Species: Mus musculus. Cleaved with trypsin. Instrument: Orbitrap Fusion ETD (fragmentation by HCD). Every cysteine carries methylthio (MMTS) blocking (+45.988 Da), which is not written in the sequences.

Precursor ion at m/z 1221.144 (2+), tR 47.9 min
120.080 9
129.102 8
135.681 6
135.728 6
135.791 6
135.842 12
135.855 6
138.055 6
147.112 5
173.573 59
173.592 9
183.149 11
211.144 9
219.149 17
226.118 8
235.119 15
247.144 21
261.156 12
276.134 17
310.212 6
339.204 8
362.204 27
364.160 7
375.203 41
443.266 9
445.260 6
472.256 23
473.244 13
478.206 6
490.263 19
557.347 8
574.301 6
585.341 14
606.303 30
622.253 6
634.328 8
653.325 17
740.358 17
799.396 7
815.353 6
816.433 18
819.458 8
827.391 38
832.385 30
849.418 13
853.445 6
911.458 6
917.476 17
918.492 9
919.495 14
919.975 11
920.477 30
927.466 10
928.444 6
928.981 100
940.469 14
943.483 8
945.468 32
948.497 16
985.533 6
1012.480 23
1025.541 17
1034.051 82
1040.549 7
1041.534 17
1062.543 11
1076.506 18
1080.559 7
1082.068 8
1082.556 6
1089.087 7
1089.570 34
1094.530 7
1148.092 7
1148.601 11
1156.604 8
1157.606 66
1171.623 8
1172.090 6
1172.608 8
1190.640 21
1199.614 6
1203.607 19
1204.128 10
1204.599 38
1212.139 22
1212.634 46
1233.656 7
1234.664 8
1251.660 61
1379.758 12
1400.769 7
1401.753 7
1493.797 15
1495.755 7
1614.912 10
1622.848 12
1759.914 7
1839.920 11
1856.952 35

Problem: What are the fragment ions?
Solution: 147.112 [y1 +K]; 261.156 [y2 +N]; 362.204 [y3 +T]; 490.263 [y4 +Q]; 653.325 [y5 +Y]; 740.358 [y6 +S]; 827.391 [y7 +S]; 940.469 [y8 +L]; 1041.534 [y9 +T]; 1251.660 [y11 +PL]; 1379.758 [y12 +K]; 1493.797 [y13 +N]; 1622.848 [y14 +E]; 1759.914 [y15 +H]; 1856.952 [y16 +P]; 928.981 [y16++]; 985.533 [y17++ +L]; 1034.051 [y18++ +P]; 1171.623 [y20++ +FQ]; 247.144 [b2 +VF]; 375.203 [b3 +Q]; 472.256 [b4 +P]; 585.341 [b5 +L]; 819.458 [b7 +PH]; 948.497 [b8 +E]; 1062.543 [b9 +N]; 1190.640 [b10 +K]; 1400.769 [b12 +PL]; 1614.912 [b14 +TL]; 1040.549 [b18++]; 1148.092 [b20++ +TN]; 129.102 [y1-H2O]; 1233.656 [y11-H2O]; 1839.920 [y16-NH3]; 919.975 [y16-H2O++]; 920.477 [y16-NH3++]; 1025.541 [y18-NH3++]; 1089.570 [y19-NH3++]; 1082.068 [b19-H2O++]; 1082.556 [b19-NH3++]; 219.149 [a2]; 557.347 [a5]; 1212.139 [prec-H2O++]; 1212.634 [prec-NH3++]; 183.149 [int(PL-CO)]; 211.144 [int(PL)]; 226.118 [int(QP)]; 235.119 [int(PH)]; 276.134 [int(FQ)]; 339.204 [int(QPL)]; 364.160 [int(PHE)]; 445.260 [int(PLPH)]; 478.206 [int(PHEN)]; 574.301 [int(PLPHE)]; 606.303 [int(PHENK)]; 120.080 [Imm-F]; 1148.601 [b20++ isotope]; 1234.664 [y11-H2O isotope]

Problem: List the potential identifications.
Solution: VFQPLPHENKPLTLSSYQTNK (0.99)

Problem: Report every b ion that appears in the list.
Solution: b2, b3, b4, b5, b7, b8, b9, b10, b12, b14, b18 and b20.

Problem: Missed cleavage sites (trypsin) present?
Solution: Missed cleavages: none.

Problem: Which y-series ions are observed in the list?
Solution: y1, y2, y3, y4, y5, y6, y7, y8, y9, y11, y12, y13, y14, y15, y16, y17, y18 and y20.